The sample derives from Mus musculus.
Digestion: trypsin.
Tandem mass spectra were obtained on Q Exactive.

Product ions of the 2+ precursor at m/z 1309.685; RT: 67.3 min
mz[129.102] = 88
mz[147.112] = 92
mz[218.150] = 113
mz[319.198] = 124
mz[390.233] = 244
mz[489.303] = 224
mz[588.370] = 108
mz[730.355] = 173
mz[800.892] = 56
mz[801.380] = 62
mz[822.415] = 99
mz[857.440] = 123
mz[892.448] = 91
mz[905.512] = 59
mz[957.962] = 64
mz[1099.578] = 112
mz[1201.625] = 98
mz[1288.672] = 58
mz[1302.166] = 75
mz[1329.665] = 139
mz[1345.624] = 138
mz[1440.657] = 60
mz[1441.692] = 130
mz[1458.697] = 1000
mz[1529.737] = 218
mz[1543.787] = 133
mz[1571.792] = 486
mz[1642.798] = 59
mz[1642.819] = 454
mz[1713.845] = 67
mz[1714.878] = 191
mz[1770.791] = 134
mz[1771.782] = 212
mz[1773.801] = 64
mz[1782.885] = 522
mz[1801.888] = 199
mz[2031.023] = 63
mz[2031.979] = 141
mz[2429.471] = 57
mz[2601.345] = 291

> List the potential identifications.
ITQETIRQETEEIAASMVVVATAK
Estimated probability: 99%
Other possibilities: none in contention

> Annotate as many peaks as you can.
mz,ion
147.112,y1
218.150,y2
319.198,y3
390.233,y4
489.303,y5
588.370,y6
905.512,y9
1099.578,b9
1329.665,b11
1458.697,b12
1571.792,b13
1642.819,b14
1713.845,b15
857.440,b15++
2031.023,b18
129.102,y1-H2O
1441.692,b12-NH3
1782.885,b16-H2O
892.448,b16-NH3++
957.962,b17-NH3++
1543.787,a13

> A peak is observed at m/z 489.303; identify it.
The peak at m/z 489.303 comes from y5, that is, the last 5 residues (VATAK), charge 1+.

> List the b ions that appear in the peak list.
b9, b11, b12, b13, b14, b15 and b18.